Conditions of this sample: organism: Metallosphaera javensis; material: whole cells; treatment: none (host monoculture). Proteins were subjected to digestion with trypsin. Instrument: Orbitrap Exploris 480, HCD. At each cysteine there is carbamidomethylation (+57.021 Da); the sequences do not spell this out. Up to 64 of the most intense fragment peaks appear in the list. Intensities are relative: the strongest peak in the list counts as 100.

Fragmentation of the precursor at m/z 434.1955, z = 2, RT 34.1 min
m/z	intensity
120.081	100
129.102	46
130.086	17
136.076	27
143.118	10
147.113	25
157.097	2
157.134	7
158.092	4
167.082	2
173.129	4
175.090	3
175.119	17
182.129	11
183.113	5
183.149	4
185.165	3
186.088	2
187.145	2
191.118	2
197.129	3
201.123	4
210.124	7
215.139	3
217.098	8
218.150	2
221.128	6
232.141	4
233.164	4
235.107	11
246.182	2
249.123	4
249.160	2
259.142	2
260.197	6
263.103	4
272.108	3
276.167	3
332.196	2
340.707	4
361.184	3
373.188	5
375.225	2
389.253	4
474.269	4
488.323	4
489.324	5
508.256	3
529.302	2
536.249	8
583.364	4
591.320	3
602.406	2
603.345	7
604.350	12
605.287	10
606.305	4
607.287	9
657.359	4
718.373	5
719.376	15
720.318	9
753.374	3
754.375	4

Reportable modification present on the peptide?
Nope.

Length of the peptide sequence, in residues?
Peptide length = 8 residues.

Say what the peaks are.
y1 147.113, y2 218.150, y3 332.196, y6 605.287, y7 720.318, b2 263.103, y1-H2O 129.102, y1-NH3 130.086, y2-NH3 201.123, a2 235.107, imm(F) 120.081

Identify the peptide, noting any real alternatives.
FDGSENAK
Conf.: good, 95%

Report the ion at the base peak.
At m/z 120.081: imm(F), corresponding to the immonium ion of phenylalanine.

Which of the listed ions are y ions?
y1, y2, y3, y6 and y7.

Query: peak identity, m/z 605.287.
m/z 605.287 represents y6, namely the last 6 residues (GSENAK), charge 1+.